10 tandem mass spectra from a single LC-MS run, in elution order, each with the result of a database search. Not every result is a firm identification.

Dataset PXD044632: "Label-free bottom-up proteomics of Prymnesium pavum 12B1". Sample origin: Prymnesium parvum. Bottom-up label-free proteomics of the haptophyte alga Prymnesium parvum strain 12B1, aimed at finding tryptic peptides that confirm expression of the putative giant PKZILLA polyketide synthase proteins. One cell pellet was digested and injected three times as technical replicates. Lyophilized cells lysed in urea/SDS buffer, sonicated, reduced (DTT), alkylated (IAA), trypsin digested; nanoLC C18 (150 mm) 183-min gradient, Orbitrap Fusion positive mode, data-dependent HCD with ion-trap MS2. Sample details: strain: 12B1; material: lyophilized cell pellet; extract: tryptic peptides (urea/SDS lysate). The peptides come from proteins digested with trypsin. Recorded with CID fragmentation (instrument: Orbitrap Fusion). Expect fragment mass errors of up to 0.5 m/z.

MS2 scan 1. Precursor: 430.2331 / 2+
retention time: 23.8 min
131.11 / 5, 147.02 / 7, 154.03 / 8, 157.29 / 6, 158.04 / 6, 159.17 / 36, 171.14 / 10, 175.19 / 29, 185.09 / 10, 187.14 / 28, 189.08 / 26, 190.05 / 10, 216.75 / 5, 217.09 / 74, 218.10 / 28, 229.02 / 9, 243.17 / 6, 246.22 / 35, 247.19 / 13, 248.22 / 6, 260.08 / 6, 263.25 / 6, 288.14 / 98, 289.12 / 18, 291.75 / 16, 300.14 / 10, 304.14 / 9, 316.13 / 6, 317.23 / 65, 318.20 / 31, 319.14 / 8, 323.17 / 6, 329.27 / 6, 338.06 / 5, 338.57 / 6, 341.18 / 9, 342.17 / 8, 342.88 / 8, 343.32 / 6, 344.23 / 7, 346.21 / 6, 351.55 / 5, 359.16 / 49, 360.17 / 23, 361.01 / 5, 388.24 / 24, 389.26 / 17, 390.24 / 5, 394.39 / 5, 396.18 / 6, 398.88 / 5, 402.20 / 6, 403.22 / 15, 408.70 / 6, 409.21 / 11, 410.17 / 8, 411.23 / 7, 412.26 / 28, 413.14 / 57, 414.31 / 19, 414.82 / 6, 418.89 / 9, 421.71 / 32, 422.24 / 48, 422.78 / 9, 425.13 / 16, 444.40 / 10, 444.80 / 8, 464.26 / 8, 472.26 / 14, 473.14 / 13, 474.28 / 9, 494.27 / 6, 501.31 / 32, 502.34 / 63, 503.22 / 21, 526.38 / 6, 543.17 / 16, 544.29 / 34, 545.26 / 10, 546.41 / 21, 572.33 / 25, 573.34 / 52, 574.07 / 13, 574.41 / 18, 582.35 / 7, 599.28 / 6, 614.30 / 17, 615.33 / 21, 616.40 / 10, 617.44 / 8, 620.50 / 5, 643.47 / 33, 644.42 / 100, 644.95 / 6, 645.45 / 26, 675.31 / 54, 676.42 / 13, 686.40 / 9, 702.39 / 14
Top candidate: SAEALAAAR (confidence 99%)
Matched intensity: 24%
What each peak is:
a2 131.11
b2 159.17
y1 175.19
y2 246.22
a3 260.08
b3 288.14
y3 317.23
b4-H2O 341.18
b4 359.16
y4 388.24
b5 472.26
y5 501.31
y6 572.33
b7 614.30

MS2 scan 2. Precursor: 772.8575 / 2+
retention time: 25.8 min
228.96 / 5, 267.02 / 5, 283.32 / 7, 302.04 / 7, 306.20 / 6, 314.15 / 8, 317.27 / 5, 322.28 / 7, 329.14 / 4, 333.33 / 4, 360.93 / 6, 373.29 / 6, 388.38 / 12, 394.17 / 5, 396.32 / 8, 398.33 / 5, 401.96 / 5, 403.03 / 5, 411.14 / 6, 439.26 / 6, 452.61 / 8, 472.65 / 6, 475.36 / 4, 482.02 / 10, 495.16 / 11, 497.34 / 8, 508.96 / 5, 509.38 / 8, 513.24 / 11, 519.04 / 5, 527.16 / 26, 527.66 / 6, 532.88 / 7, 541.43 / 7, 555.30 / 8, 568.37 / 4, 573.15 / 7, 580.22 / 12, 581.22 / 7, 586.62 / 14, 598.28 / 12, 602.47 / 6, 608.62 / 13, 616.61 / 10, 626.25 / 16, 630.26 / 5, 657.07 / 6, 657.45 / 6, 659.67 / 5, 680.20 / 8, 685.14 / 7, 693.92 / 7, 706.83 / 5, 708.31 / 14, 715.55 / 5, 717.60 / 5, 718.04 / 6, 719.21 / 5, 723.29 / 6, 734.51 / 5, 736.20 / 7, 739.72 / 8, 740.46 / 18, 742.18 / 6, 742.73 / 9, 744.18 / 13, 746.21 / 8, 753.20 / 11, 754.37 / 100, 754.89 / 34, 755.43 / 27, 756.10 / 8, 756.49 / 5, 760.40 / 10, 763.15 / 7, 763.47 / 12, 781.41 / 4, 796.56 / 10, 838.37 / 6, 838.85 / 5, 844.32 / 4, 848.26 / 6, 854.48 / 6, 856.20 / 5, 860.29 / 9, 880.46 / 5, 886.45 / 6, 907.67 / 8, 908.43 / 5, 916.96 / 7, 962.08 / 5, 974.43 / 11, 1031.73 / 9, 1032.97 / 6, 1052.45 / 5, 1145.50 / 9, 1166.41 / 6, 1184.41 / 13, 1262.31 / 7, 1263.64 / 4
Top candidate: GGGGGGGGGGGGGGGSAGLSVR (confidence 99%)
Matched intensity: 8%
What each peak is:
b8-H2O 439.26
y6 602.47
b14-H2O 781.41
b15-H2O 838.37
y10 860.29
y12 974.43
y13 1031.73
y15 1145.50
b19 1184.41

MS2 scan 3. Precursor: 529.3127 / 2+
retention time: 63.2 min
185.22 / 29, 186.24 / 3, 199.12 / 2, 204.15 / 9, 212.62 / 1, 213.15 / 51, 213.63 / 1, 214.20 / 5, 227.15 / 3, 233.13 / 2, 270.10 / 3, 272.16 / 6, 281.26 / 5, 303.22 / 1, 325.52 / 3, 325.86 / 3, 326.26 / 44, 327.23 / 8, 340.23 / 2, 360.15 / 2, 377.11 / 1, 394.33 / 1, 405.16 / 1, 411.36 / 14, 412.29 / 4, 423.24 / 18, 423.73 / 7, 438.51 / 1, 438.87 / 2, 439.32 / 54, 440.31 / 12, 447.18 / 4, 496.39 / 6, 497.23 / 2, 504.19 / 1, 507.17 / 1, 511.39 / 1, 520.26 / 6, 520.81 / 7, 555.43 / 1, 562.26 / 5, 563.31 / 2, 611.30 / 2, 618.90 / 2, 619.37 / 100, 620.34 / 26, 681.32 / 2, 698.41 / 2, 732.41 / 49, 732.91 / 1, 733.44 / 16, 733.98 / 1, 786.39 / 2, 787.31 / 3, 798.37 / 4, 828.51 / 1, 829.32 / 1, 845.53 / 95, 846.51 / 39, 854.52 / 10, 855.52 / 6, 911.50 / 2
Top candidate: VIILGDSGVGK (confidence 50%) / anything else (confidence 50%)
What each peak is:
a2 185.22
y2 204.15
b2 213.15
b3 326.26
y4 360.15
a4 411.36
y9^2 423.24
b4 439.32
b4 isotope 440.31
y5 447.18
b5 496.39
b5 isotope 497.23
precursor-H2O^2 520.26
y6 562.26
y6 isotope 563.31
y7 619.37
y7 isotope 620.34
y8 732.41
y9 845.53
y9 isotope 846.51
b9 854.52
b9 isotope 855.52

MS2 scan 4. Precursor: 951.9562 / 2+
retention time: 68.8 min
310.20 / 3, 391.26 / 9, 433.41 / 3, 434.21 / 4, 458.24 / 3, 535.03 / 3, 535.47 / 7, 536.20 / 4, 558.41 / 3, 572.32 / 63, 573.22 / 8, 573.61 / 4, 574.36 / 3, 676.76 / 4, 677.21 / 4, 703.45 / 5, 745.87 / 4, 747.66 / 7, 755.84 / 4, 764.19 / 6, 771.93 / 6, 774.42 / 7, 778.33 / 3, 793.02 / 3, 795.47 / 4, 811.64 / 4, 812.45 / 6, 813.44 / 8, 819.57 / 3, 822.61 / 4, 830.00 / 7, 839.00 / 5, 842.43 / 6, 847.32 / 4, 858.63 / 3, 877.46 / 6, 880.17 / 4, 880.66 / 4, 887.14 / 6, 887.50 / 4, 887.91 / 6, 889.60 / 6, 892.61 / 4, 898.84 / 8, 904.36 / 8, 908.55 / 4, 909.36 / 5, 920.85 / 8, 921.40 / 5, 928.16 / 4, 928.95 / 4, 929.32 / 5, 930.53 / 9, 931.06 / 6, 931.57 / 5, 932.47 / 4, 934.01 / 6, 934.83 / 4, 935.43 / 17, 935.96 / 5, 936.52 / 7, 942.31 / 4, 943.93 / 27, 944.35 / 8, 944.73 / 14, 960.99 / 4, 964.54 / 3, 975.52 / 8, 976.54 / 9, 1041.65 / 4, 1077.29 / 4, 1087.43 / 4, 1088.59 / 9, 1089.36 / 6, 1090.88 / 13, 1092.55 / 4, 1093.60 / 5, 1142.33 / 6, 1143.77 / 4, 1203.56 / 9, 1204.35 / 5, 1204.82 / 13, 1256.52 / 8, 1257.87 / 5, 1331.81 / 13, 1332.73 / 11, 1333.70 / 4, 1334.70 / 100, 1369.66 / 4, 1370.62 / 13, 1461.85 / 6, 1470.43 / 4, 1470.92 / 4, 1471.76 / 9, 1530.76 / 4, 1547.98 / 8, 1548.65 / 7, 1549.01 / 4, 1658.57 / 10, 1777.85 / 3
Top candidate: MPESQKDIYYITGETK (confidence 90%)
Matched intensity: 6%
What each peak is:
y4 434.21
b8 929.32
precursor-NH3^2 943.93
y9 1087.43
b9 1092.55

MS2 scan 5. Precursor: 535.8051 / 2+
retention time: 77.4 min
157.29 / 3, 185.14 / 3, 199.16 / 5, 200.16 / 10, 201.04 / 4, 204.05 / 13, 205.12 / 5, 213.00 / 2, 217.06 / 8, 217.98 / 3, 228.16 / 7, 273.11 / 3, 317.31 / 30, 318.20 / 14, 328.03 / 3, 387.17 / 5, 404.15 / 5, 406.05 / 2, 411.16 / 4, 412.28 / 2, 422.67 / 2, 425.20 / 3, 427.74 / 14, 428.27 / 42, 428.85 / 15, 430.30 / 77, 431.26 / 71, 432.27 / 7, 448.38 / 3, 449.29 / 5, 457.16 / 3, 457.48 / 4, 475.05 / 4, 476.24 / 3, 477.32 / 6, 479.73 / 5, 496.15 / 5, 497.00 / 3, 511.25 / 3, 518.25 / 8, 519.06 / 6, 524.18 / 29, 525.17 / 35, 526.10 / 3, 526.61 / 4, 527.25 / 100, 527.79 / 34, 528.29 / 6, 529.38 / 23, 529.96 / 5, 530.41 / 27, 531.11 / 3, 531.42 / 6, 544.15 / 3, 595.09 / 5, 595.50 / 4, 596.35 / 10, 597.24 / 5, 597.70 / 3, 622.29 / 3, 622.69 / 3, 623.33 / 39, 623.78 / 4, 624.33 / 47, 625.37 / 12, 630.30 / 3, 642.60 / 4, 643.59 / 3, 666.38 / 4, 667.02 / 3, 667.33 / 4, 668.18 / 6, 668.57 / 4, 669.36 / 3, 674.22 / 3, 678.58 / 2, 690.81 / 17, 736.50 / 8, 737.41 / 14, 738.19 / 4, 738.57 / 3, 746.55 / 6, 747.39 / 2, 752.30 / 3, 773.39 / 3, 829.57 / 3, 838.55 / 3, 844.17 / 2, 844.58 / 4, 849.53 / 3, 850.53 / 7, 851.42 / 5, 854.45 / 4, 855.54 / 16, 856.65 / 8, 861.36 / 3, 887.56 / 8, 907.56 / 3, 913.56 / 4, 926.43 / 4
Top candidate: ESPDLVILGK (confidence 99%)
Matched intensity: 42%
What each peak is:
b2-H2O 199.16
y2 204.05
b2 217.06
y3 317.31
b4-H2O 411.16
y8^2 428.27
y4 430.30
b5-H2O 524.18
precursor-H2O^2 527.25
precursor-NH3^2 527.79
y5 529.38
b6-H2O 623.33
b7-NH3 737.41
b8-H2O 849.53
y8 854.45

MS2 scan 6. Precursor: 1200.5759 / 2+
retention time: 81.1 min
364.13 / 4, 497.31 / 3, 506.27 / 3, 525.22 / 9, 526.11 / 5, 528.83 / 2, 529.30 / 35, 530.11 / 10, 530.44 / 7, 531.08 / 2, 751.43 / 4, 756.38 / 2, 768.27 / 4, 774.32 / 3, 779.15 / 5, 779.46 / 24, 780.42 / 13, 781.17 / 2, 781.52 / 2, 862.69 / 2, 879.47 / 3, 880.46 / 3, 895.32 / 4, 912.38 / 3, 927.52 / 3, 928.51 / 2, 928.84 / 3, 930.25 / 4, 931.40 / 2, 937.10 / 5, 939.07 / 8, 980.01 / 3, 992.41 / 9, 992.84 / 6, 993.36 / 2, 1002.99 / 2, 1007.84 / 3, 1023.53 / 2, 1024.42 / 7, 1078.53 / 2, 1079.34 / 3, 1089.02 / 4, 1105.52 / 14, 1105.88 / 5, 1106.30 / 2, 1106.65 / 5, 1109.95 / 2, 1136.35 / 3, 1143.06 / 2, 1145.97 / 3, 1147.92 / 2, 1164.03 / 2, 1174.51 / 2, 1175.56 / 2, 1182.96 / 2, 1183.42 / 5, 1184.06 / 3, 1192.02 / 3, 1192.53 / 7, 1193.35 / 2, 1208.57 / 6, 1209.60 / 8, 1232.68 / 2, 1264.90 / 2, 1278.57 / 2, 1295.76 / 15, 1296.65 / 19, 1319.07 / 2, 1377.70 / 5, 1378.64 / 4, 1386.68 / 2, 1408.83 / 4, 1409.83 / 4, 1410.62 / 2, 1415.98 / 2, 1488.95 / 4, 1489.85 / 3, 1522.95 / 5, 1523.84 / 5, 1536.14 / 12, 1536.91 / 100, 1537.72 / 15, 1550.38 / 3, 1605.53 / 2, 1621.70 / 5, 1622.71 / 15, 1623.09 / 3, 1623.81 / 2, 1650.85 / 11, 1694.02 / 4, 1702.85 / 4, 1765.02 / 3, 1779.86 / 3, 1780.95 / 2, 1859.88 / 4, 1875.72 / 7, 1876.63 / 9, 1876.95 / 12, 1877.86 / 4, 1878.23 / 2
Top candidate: [Gln->pyro-Glu]-QLYHPEQLISGKEDAANNYAR (confidence 99%)
Matched intensity: 23%
What each peak is:
a4 497.31
y4-NH3 506.27
b4 525.22
b6 751.43
y7 779.46
y7 isotope 780.42
b7 879.47
b8 992.41
y9 1023.53
b9 1105.52
b10-H2O 1174.51
b10 1192.53
b10 isotope 1193.35
y11 1208.57
b11-NH3 1232.68
y12-NH3 1278.57
y12 1295.76
b12 1377.70
b12 isotope 1378.64
b14 1621.70
b17-H2O 1859.88

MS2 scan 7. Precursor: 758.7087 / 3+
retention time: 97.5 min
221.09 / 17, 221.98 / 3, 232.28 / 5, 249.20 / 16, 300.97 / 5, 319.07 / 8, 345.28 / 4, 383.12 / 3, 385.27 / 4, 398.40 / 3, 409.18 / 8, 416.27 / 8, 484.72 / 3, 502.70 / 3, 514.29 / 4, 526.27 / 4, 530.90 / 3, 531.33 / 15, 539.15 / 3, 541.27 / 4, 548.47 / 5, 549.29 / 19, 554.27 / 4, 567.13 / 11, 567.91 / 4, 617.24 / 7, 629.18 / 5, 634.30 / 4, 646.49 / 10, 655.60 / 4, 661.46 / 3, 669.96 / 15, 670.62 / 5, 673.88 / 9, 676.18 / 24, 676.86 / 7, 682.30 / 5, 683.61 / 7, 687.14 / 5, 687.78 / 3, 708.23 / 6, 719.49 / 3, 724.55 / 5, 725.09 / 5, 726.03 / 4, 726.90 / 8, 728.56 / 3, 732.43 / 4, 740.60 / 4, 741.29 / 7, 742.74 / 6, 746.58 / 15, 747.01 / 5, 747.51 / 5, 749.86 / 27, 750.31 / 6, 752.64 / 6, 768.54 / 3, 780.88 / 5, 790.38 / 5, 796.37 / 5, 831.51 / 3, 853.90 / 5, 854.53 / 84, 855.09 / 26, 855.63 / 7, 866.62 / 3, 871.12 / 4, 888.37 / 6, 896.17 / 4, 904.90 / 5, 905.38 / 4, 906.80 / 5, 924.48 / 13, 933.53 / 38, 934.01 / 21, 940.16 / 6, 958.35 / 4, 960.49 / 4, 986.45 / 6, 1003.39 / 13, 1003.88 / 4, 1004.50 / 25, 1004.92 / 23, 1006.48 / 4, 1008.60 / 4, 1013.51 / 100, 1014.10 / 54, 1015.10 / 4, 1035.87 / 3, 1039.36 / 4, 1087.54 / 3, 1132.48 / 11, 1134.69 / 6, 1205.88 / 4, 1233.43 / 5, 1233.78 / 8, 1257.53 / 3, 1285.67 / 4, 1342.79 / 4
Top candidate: TFC[Carbamidomethyl]GTPEYLAPEILQGVGHGK (confidence 98%)
Matched intensity: 39%
What each peak is:
a2 221.09
b2 249.20
b3 409.18
b5-H2O 549.29
y6 554.27
b5 567.13
y19^3 676.18
y7 682.30
y16^2 854.53
y18-H2O^2 924.48
y18^2 933.53
y19-H2O^2 1004.50
y19^2 1013.51
y11 1134.69

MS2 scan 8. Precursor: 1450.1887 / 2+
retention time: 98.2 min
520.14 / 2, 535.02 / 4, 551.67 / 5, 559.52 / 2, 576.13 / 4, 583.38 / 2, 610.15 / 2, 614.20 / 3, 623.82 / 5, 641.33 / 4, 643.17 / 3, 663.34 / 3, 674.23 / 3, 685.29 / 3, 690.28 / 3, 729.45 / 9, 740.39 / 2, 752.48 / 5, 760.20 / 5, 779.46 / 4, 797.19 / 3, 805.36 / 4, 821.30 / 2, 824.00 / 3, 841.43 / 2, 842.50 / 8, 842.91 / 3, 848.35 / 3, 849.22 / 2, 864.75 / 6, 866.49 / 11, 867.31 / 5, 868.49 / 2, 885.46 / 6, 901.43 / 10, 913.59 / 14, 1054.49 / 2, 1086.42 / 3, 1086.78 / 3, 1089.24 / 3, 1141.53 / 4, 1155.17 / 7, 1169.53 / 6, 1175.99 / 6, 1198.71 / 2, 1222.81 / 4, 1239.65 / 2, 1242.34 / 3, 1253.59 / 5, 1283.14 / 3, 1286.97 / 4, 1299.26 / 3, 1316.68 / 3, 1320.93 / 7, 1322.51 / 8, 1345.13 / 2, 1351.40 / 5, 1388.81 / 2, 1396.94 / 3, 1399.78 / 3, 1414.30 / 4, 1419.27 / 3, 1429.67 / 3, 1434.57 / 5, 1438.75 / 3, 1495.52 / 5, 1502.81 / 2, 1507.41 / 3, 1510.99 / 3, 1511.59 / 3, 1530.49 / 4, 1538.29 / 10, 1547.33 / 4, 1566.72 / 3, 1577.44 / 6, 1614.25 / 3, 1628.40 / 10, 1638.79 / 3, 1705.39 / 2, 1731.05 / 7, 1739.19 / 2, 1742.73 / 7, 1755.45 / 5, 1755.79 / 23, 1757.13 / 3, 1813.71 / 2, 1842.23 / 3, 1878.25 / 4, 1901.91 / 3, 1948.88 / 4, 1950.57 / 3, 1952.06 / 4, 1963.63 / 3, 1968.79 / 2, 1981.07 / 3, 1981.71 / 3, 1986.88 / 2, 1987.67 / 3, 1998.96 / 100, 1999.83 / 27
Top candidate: ANNEASASGVPGNTSTAATEGVALAEGLDPK (confidence 90%)
Matched intensity: 36%
What each peak is:
y7 729.45
y8 842.50
b10 901.43
y9 913.59
a13 1141.53
b13 1169.53
y12 1198.71
b14-NH3 1253.59
y20 1901.91
y21-H2O 1981.07
b22 1986.88
y21 1998.96
y21 isotope 1999.83

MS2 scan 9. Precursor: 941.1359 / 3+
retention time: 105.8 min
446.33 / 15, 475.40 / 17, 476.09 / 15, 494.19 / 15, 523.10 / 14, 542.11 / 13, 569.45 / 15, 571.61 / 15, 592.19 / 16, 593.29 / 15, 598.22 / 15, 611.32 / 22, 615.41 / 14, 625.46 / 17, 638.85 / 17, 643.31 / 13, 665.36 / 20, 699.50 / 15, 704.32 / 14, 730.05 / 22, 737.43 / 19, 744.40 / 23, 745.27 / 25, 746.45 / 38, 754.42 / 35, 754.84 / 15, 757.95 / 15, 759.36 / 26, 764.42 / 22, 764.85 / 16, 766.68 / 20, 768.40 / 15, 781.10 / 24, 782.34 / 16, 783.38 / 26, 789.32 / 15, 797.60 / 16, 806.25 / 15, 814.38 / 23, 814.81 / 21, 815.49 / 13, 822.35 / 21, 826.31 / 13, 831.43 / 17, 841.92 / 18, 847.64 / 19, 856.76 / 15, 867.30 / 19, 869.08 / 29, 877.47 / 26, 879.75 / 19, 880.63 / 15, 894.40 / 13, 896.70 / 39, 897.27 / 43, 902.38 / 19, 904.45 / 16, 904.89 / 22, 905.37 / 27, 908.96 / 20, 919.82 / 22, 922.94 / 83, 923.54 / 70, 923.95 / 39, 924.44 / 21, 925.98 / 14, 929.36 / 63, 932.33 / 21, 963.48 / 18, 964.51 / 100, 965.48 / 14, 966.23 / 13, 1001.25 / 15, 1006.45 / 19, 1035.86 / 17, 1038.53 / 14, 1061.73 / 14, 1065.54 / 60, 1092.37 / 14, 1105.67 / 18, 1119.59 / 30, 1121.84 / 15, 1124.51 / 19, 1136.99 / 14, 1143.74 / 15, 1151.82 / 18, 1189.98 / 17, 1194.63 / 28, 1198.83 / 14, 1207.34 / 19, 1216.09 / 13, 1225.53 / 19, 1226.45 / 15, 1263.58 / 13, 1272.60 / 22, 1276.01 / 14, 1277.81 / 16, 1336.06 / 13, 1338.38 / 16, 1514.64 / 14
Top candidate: VPTVDVSVVDLTC[Carbamidomethyl]ELETPTTFEEIK (confidence 98%)
Matched intensity: 18%
What each peak is:
b6 611.32
y5 665.36
b14^2 757.95
b15^2 814.38
b17^2 929.36
y16^2 963.48
y8 964.51
y8 isotope 965.48
y9 1065.54
y10 1194.63
b24^2 1338.38

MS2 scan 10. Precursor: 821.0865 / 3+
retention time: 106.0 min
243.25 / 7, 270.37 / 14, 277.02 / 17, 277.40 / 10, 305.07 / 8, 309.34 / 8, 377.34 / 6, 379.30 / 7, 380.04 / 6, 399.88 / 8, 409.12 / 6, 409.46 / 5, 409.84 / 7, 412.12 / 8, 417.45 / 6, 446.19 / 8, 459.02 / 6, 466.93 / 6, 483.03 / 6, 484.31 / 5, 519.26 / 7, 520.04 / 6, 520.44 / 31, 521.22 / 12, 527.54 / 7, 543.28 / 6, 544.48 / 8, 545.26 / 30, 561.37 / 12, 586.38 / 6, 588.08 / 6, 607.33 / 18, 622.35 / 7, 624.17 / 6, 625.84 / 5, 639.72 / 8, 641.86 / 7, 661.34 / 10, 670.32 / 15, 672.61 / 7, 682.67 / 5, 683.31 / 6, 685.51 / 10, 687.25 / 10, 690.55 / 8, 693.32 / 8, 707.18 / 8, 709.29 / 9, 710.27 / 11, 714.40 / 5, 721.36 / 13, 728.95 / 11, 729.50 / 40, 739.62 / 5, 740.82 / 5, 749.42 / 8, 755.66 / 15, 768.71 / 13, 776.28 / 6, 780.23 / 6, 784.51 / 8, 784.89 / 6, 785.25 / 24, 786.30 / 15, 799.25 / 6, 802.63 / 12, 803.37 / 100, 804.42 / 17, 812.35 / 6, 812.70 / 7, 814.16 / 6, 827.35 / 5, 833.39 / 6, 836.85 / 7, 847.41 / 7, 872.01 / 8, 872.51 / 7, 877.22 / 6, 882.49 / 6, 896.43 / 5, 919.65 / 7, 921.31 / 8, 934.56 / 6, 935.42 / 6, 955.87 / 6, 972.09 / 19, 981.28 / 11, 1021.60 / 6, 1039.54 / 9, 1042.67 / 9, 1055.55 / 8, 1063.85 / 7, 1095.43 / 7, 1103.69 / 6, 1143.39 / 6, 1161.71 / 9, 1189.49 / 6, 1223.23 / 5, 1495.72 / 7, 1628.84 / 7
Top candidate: SINPDEAVAYGAAVQAAILSGTGSAK (confidence 35%) / anything else (confidence 65%)
What each peak is:
y3 305.07
b4 412.12
y5-NH3 446.19
y6 520.44
y7 607.33
b7-H2O 709.29
b7-NH3 710.27
y9 833.39
y12 1103.69
b17 1628.84